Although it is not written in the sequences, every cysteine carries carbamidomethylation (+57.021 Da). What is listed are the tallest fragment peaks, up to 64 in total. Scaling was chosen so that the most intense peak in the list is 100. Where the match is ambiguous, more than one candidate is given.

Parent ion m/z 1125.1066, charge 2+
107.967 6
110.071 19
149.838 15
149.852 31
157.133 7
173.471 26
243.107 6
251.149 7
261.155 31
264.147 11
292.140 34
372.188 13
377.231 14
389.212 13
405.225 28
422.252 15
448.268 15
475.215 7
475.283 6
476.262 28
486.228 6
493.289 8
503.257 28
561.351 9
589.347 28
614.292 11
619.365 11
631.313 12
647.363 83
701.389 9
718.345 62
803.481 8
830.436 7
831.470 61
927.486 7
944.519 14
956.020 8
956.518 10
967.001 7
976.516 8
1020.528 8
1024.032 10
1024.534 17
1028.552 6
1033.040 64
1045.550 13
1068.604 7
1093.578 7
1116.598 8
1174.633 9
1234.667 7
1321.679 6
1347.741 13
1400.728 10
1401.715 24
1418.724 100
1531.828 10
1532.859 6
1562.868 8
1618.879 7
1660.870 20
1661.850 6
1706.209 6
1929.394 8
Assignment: ALPGHLK[+114.0429]PFETLLSQNQGGK (99%)
Formula: C100H161N29O30
Precursor mass error: +1.0 ppm
Matched intensity: 77%
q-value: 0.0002
Precursor neutral mass: 2248.199 Da
Order not shown by the fragments: A1-L2, P3-G4, F9-E10, G18-K20
Fragment ions:
* 110.071 = immonium H
* 157.133 = a2
* 243.107 = internal QN
* 251.149 = internal HL
* 261.155 = y3
* 292.140 = internal PGH
* 372.188 = y4-17
* 389.212 = y4
* 405.225 = internal LPGH
* 448.268 = a5
* 475.215 = internal PFET
* 476.262 = b5
* 486.228 = y5-17
* 493.289 = internal HLK[+114.0429]
* 503.257 = y5
* 561.351 = a6
* 589.347 = b6
* 614.292 = y6-17
* 631.313 = y6
* 647.363 = internal PGHLK[+114.0429]
* 701.389 = b12-17(2+)
* 718.345 = y7
* 803.481 = a7
* 831.470 = b7
* 927.486 = y9-17
* 944.519 = y9
* 956.020 = y16(2+)
* 956.518 = y16(2+) 13C
* 1024.032 = y18-18(2+)
* 1024.534 = y18-17(2+)
* 1028.552 = y10-17
* 1033.040 = y18(2+)
* 1045.550 = y10
* 1116.598 = precursor-17(2+)
* 1321.679 = y12
* 1400.728 = y13-18
* 1401.715 = y13-17
* 1418.724 = y13
* 1618.879 = b14
* 1660.870 = y14

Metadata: Organism(s): Mus musculus. Sample conditions: material: liver tissue; health: hepatocellular carcinoma. Peptides were produced with trypsin as the protease. Spectra were recorded on Orbitrap Fusion using HCD fragmentation.